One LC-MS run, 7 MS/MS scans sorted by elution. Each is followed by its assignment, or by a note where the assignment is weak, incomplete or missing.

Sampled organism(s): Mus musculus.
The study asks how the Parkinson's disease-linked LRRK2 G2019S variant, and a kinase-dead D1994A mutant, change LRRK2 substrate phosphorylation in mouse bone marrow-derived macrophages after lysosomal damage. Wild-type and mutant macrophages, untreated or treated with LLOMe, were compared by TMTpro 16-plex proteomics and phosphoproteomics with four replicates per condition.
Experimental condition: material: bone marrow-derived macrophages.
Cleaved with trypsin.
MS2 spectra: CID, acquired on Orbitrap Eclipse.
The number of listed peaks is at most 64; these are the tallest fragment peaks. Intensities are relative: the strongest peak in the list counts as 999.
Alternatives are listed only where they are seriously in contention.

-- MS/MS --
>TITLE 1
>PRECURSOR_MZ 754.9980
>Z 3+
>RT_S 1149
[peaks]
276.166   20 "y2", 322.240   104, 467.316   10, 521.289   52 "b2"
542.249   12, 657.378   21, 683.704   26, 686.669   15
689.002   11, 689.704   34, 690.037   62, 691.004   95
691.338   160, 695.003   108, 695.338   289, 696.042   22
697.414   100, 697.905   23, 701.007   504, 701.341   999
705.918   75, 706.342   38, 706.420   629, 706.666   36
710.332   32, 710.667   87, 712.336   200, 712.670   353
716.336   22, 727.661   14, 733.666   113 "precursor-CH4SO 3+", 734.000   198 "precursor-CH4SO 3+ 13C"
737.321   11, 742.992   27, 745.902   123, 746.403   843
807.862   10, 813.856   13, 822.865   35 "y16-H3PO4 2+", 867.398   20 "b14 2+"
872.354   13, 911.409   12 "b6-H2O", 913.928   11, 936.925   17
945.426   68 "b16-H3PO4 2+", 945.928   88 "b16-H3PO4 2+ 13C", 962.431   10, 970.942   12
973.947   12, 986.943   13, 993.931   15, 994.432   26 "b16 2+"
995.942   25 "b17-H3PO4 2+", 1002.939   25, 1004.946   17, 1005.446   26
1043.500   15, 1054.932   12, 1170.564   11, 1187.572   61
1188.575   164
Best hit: [TMTpro]-TDSM[Oxidation]SSTASSTSNRSS[Phospho]TR
Certainty: very weak, 20%
Close rivals: [TMTpro]-TDSM[Oxidation]SSTASSTSNRS[Phospho]STR (very weak, 10%); [TMTpro]-TDSM[Oxidation]S[Phospho]STASSTSNRSSTR (very weak, 5%); [TMTpro]-TDSM[Oxidation]SS[Phospho]TASSTSNRSSTR (very weak, 5%); something else (weak, 60%)
Same sequence; the site is what is uncertain.

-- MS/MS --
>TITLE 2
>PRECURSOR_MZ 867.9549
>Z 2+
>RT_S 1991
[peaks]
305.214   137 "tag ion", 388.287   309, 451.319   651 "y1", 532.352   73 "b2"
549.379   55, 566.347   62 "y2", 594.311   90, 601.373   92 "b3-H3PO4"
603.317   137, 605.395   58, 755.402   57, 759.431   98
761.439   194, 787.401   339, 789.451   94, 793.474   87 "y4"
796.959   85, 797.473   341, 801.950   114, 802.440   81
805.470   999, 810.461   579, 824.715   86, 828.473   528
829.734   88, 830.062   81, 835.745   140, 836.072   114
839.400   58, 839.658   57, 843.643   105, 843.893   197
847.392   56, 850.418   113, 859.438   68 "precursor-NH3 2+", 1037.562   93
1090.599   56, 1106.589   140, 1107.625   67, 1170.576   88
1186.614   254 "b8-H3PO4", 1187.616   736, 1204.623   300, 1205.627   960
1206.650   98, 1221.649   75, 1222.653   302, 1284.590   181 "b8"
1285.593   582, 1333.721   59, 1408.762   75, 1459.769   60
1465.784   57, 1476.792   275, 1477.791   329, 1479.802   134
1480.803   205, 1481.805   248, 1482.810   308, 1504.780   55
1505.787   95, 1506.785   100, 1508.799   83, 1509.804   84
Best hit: [TMTpro]-ARS[Phospho]NENLDK[TMTpro]
Certainty: strong, 90%
Close rivals: none
Mods: a TMTpro tag on the N-terminus, phosphorylation on S3 and a TMTpro tag on K9; Intensity explained: 13%

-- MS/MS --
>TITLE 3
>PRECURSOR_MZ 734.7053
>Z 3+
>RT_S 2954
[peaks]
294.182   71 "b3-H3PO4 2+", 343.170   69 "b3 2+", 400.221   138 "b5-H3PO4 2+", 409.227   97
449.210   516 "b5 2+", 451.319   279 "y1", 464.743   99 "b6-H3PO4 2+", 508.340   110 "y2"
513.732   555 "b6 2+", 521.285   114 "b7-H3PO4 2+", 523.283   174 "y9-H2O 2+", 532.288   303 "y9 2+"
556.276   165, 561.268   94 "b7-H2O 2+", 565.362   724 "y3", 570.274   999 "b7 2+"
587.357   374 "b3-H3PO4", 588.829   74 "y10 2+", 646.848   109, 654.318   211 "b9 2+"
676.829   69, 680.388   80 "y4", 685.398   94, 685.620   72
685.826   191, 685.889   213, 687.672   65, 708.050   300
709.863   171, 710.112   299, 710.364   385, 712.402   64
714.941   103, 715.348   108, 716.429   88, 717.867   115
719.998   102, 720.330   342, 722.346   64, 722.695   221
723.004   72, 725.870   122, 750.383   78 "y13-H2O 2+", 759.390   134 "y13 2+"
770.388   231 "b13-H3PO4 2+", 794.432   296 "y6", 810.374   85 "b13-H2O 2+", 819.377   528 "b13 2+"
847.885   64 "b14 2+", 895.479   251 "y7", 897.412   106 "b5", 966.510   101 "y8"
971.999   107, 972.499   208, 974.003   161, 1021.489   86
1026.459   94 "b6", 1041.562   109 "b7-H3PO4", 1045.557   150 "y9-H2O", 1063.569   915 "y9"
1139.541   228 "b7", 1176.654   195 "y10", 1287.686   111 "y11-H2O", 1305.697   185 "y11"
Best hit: [TMTpro]-GRS[Phospho]PDELPATGGDGGK[TMTpro]
Certainty: very strong, 99%
Close rivals: none
Mods: a TMTpro tag on the N-terminus, phosphorylation on S3 and a TMTpro tag on K16; Intensity explained: 68%

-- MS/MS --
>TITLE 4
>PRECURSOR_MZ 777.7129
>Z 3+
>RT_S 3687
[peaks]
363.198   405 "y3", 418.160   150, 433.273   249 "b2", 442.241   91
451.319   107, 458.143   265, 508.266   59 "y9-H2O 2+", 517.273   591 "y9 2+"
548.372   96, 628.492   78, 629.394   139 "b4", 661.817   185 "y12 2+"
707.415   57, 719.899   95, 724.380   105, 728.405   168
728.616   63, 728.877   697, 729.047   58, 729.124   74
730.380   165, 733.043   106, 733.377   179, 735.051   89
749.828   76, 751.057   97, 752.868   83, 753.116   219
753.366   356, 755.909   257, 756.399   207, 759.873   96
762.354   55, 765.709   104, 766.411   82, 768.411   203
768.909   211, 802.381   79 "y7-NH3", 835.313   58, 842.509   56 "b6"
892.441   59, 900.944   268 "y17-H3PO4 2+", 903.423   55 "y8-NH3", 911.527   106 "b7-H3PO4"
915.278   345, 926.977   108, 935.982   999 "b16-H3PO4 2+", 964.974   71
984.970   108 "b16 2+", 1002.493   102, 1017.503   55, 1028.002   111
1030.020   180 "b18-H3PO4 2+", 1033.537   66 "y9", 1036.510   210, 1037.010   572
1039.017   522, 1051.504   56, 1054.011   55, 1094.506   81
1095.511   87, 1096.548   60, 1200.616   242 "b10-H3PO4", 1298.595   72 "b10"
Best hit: [TMTpro]-GAPVNVS[Phospho]SSDLTGRQDTSR
Certainty: strong, 85%
Close rivals: something else (very weak, 15%)
Mods: a TMTpro tag on the N-terminus and phosphorylation on S7; Intensity explained: 35%

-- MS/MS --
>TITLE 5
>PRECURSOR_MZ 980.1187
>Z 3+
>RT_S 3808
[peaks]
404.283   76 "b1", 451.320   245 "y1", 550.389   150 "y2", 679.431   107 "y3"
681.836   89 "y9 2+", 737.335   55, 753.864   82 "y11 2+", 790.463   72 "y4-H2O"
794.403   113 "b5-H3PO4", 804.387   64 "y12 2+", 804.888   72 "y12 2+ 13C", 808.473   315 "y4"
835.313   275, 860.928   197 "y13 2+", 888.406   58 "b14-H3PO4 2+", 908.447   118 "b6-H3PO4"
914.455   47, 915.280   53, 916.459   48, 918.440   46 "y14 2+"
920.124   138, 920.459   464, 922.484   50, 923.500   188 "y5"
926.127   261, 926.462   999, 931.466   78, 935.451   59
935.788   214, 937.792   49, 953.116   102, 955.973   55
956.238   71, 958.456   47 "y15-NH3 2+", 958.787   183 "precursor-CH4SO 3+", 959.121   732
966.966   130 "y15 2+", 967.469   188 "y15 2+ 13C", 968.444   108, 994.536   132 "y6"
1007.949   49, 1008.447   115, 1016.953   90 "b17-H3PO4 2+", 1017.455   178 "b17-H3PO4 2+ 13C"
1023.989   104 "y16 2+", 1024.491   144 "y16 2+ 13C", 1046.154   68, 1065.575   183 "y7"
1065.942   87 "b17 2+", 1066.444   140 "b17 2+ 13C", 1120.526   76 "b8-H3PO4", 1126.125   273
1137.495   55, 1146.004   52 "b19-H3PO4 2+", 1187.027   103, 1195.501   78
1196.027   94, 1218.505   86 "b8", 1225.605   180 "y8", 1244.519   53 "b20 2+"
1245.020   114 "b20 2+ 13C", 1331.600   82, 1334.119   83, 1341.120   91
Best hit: [TMTpro]-VM[Oxidation]SSS[Phospho]NPDLTGSHC[Carbamidomethyl]AADEEVK[TMTpro]
Certainty: weak, 40%
Close rivals: [TMTpro]-VM[Oxidation]S[Phospho]SSNPDLTGSHC[Carbamidomethyl]AADEEVK[TMTpro] (very weak, 30%); [TMTpro]-VM[Oxidation]SS[Phospho]SNPDLTGSHC[Carbamidomethyl]AADEEVK[TMTpro] (very weak, 25%)
Same sequence; the site is what is uncertain.

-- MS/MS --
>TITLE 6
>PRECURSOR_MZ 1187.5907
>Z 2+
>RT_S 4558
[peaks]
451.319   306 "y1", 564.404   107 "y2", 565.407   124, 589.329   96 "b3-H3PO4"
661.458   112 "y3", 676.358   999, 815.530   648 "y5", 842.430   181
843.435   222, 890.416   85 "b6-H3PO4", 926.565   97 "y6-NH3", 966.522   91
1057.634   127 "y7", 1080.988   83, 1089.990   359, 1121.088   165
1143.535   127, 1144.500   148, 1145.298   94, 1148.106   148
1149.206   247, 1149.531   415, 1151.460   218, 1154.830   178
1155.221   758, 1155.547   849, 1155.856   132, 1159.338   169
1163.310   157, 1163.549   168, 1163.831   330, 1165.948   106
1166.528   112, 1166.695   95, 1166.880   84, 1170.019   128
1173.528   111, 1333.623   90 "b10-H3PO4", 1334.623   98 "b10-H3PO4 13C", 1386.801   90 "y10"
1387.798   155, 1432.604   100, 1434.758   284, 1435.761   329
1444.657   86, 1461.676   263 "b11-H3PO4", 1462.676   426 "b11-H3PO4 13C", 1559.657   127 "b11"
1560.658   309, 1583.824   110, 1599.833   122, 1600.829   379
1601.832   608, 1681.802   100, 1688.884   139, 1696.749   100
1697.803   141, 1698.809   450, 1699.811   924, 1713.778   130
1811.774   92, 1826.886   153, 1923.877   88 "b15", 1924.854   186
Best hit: [TMTpro]-S[Phospho]QSGEDESLNQPGPIK[TMTpro]
Certainty: weak, 55%
Close rivals: [TMTpro]-SQS[Phospho]GEDESLNQPGPIK[TMTpro] (weak, 40%)
Same sequence; the site is what is uncertain.

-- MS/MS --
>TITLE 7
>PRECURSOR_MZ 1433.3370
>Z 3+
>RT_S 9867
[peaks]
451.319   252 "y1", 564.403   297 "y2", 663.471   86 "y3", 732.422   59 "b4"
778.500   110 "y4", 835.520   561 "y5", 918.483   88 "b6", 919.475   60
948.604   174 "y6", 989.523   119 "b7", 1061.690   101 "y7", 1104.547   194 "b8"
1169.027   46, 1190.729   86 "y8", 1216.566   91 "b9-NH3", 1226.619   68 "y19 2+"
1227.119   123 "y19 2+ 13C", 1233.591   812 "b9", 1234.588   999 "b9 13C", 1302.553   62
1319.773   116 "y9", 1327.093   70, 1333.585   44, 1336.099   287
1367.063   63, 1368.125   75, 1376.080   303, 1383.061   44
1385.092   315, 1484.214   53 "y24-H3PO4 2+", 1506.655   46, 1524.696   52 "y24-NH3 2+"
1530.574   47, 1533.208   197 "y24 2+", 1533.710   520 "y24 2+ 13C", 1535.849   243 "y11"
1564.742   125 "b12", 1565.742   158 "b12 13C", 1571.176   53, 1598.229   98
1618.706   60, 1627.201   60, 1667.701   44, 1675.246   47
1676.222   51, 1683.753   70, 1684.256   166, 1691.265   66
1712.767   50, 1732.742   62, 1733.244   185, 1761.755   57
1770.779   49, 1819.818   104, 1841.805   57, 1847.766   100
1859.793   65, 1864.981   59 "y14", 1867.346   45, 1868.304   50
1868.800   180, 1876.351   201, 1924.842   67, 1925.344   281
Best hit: [TMTpro]-ALENGEADEPSFS[Phospho]DPEDFVDDVSEEELLGDVLK[TMTpro]
Certainty: moderate, 70%
Close rivals: [TMTpro]-ALENGEADEPS[Phospho]FSDPEDFVDDVSEEELLGDVLK[TMTpro] (very weak, 25%)
Same sequence; the site is what is uncertain.